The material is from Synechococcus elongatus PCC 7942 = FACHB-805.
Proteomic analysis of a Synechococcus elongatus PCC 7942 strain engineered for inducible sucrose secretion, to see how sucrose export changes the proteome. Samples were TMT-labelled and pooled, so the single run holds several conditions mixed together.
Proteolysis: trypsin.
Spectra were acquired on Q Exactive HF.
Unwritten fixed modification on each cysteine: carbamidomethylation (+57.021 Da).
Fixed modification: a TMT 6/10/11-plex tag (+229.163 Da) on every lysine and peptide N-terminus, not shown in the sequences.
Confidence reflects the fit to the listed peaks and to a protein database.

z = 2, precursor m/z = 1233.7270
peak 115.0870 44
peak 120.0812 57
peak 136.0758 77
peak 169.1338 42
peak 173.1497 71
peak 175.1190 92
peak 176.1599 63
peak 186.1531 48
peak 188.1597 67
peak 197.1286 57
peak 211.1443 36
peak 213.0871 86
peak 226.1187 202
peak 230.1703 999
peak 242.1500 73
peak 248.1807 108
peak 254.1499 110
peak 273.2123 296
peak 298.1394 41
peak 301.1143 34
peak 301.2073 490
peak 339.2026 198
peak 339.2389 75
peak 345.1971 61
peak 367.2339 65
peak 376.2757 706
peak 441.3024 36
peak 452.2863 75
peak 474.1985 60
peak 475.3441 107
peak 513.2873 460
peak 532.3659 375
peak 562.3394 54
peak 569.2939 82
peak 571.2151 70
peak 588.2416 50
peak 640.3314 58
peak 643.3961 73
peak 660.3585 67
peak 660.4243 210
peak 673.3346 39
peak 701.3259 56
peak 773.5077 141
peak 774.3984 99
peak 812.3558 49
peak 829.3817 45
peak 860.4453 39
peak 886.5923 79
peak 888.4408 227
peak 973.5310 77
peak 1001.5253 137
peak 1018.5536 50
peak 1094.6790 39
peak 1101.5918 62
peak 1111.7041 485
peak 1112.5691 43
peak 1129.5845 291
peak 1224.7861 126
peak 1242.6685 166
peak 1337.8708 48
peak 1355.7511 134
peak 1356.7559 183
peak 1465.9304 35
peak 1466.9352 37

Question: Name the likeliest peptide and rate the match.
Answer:
1. APDFNNLQILPQLLQGVK [firm, 99%]

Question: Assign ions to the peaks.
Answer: 376.2757 [y_1 +K], 475.3441 [y_2 +V], 532.3659 [y_3 +G], 660.4243 [y_4 +Q], 773.5077 [y_5 +L], 886.5923 [y_6 +L], 1111.7041 [y_8 +PQ], 1224.7861 [y_9 +L], 1337.8708 [y_10 +I], 1465.9304 [y_11 +Q], 301.2073 [b_1 +A], 513.2873 [b_3 +PD], 660.3585 [b_4 +F], 774.3984 [b_5 +N], 888.4408 [b_6 +N], 1001.5253 [b_7 +L], 1129.5845 [b_8 +Q], 1242.6685 [b_9 +I], 1355.7511 [b_10 +L], 643.3961 [y_4-NH3], 1094.6790 [y_8-NH3], 273.2123 [a_1], 860.4453 [a_6], 973.5310 [a_7], 1101.5918 [a_8], 211.1443 [int(LP)], 213.0871 [int(PD)], 226.1187 [int(PQ)], 242.1500 [int(LQ)], 339.2026 [int(LPQ)], 452.2863 [int(QILP)], 474.1985 [int(PDFN)], 588.2416 [int(PDFNN)], 701.3259 [int(PDFNNL)], 120.0812 [Imm-F], 230.1703 [intact tag], 1356.7559 [b_10+i], 1466.9352 [y_11+i]